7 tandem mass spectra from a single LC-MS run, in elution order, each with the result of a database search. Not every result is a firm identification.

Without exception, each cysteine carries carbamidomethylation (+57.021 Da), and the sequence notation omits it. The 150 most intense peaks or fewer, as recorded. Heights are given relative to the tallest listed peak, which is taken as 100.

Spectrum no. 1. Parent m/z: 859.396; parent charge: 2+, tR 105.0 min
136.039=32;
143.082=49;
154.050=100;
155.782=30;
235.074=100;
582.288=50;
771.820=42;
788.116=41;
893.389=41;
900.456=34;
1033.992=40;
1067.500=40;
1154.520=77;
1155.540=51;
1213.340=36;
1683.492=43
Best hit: SM[Oxidation]SQLSQDEINSFSK isolated at M+1 [85%] or other [15%]
Elemental formula: C70H113N19O29S; Calculated mass: 1715.7672 Da; Intensity explained: 33%; Backbone bonds with an ion: 4 of 14
Peak annotations:
235.07 b2
582.29 y5
1067.50 y9
1154.52 y10

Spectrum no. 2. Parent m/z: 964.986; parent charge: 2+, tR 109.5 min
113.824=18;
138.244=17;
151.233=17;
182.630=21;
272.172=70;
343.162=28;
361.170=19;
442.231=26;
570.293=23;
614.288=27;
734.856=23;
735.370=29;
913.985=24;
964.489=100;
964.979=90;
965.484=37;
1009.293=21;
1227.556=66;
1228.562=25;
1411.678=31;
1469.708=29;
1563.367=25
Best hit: TSATVGAIHENAEVFEPR isolated at M+1 [90%]
Elemental formula: C83H130N24O29; Calculated mass: 1926.9436 Da; Intensity explained: 44%; Backbone bonds with an ion: 5 of 17
Peak annotations:
272.17 y2
343.16 b4-H2O
361.17 b4
442.23 b5-H2O
570.29 b7-H2O
614.29 y10²⁺
734.86 y13²⁺
1227.56 y10
1228.56 y10+i
1411.68 y12

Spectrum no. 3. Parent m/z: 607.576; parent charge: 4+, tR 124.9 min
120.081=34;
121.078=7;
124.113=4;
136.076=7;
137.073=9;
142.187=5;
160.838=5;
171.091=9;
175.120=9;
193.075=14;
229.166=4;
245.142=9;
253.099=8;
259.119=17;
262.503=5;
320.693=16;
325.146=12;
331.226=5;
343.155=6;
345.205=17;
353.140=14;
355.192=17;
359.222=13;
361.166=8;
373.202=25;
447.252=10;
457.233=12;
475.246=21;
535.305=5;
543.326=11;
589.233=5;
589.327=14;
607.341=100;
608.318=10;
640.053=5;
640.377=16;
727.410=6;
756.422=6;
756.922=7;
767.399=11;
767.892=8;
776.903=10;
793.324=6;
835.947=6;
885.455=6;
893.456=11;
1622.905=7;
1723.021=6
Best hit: RPAGFNDGVVRPPSTFSPGTPLR isolated at M+2 [60%] or other [40%]
Peak annotations:
120.08 imm F
175.12 y1
320.69 y6²⁺
543.33 y5
640.38 y6
727.41 y7
756.42 y14²⁺
756.92 y14²⁺+i
767.40 b15-H2O²⁺
893.46 b17²⁺

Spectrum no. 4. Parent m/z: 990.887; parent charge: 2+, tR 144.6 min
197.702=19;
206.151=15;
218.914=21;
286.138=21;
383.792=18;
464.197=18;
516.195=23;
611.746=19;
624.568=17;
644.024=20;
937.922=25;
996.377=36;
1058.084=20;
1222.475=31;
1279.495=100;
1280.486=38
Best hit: DDLGDWGPESGNCCGWR [90%]
Elemental formula: C81H113N25O30S2; Calculated mass: 1979.7527 Da; Intensity explained: 52%; Backbone bonds with an ion: 4 of 16
Peak annotations:
286.14 int DLG
516.20 b5
611.75 y10²⁺
996.38 y8
1222.48 y10
1279.50 y11

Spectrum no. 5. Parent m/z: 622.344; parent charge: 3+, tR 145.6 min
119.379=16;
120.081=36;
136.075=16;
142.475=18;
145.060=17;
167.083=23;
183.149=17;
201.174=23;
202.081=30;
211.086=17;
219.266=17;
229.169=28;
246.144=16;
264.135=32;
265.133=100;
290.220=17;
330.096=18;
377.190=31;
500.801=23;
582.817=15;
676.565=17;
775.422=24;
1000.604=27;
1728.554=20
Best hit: SGGLGELSYPIVSDITKK isolated at M+1 [60%] or other [40%]
Peak annotations:
136.08 imm Y
145.06 b2
202.08 b3
500.80 y9²⁺
775.42 y14²⁺
1000.60 y9

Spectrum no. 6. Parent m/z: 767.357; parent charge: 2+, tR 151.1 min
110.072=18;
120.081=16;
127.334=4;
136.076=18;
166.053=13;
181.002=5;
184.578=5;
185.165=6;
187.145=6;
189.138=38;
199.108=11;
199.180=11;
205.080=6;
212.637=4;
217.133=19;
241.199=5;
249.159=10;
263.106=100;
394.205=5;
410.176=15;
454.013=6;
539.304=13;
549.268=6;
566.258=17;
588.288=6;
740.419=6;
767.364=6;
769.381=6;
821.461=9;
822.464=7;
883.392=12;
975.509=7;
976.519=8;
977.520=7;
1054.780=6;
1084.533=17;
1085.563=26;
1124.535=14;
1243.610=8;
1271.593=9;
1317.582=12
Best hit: HAEIDPYGIQFPM[Oxidation] [85%] or other [15%]
Elemental formula: C70H100N16O21S; Calculated mass: 1532.6970 Da; Intensity explained: 48%; Backbone bonds with an ion: 5 of 12
Peak annotations:
110.07 imm H
120.08 imm F
136.08 imm Y
166.05 y1
199.11 y2-CH4SO
263.11 y2
410.18 y3
566.26 b5
883.39 b8
1124.54 b10
1243.61 a11
1271.59 b11

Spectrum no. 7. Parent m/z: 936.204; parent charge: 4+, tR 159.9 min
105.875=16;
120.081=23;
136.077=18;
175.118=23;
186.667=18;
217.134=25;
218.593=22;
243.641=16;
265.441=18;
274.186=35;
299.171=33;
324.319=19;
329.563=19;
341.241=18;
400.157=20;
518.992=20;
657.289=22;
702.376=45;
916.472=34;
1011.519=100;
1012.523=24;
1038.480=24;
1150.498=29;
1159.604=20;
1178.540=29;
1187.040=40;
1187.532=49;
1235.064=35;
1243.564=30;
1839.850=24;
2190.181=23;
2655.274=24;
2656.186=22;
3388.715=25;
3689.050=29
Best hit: IGQLSLGGGGGNPFLGQSAGQQSDHSMATADVIDAEVR isolated at M+1 [60%] or other [40%]
Peak annotations:
120.08 imm F
175.12 y1
274.19 y2
299.17 b3
702.38 y6
916.47 y8
1011.52 b12
1012.52 b12+i
1187.04 y23²⁺
1187.53 y23²⁺+i
1235.06 y24-NH3²⁺

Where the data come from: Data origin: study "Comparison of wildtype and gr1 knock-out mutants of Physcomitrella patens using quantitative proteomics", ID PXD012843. Source species: Physcomitrium patens. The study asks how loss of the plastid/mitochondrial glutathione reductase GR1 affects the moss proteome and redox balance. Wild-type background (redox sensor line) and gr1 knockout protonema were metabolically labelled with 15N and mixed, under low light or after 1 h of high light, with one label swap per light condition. Conditions of this sample: material: protonema; treatment: high light; time: 1 h; mixed genotypes: wild type background (plastid roGFP2 sensor line) and gr1 knockout. Proteins were subjected to digestion with trypsin. Run on Q Exactive, fragmented with HCD.